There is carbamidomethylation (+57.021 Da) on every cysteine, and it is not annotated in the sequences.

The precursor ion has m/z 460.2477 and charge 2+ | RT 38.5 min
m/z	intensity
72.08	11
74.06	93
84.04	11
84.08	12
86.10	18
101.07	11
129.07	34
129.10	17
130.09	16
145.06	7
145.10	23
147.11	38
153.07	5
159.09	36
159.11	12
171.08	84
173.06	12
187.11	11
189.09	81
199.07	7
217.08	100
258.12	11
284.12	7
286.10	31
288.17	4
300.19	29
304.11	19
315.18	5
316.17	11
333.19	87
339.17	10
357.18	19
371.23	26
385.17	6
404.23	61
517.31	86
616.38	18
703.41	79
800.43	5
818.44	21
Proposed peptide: TDSVLAWK [firm]
Elemental formula: C42H66N10O13 | Intensity explained: 81% | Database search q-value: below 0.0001 | Neutral mass: 918.481 Da
Ions assigned:
b2 217.08
a1 74.06
y2 333.19
y4 517.31
a2 189.09
y6 703.41
y3 404.23
y1 147.11
immonium W 159.09
b3-H2O 286.10
internal-SVL 300.19
internal-SVLA 371.23
y7 818.44
b3 304.11
immonium L/I 86.10
y5 616.38
y1-H2O 129.10
y1-NH3 130.09
internal-SV-CO 159.11
immonium K-NH3 84.08
internal-AW 258.12
y2-NH3 316.17
immonium V 72.08
internal-SV 187.11
b2-H2O 199.07
b4-H2O 385.17
y7-H2O 800.43
y2-H2O 315.18

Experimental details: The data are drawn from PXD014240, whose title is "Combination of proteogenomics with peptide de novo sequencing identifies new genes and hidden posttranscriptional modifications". The sample material stems from Sordaria macrospora. Conditions of this sample: strain: R19027 (wild type); genotype: wild type; genome: PRJNA391581; material: mycelium; time: 7 days; medium: BMM liquid medium; method: trypsin digestion, pH 8. For digestion, trypsin was used.